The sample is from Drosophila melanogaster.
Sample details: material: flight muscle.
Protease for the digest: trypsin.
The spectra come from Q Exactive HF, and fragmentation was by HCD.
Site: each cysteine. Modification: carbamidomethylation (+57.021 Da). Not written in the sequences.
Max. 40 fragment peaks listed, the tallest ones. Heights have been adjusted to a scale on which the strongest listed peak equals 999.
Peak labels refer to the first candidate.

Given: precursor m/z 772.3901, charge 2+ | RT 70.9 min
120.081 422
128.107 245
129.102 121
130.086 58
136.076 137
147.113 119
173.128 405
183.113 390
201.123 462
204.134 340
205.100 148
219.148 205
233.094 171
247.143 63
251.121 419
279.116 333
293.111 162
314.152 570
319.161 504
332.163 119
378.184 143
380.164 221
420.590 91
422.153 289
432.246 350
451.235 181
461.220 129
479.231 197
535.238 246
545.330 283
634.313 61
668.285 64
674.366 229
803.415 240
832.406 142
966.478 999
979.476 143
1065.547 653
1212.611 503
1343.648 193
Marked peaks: 147.113 -> y1 | 204.134 -> y2 | 319.161 -> y3 | 432.246 -> y4 | 545.330 -> y5 | 674.366 -> y6 | 803.415 -> y7 | 966.478 -> y8 | 1065.547 -> y9 | 1212.611 -> y10 | 1343.648 -> y11 | 201.123 -> b2 | 332.163 -> b3 | 479.231 -> b4 | 129.102 -> y1-H2O | 130.086 -> y1-NH3 | 183.113 -> b2-H2O | 314.152 -> b3-H2O | 461.220 -> b4-H2O | 173.128 -> a2 | 451.235 -> a4 | 205.100 -> TM-CO internal | 219.148 -> FV-CO internal | 233.094 -> TM internal | 247.143 -> FV internal | 251.121 -> MF-CO internal | 279.116 -> MF internal | 293.111 -> YE internal | 378.184 -> MFV internal | 380.164 -> TMF internal | 422.153 -> YEE internal | 535.238 -> YEEL internal | 120.081 -> imm. F | 136.076 -> imm. Y
Sequences that fit:
  VTMFVYEELIDGK (99%)
PTMs: none; Formula: C71H110N14O22S; Backbone bonds with an ion: 11 of 12; Source protein: Glycerol-3-phosphate dehydrogenase [NAD(+)], cytoplasmic (Gpdh1, P13706); Protein's organism: Drosophila melanogaster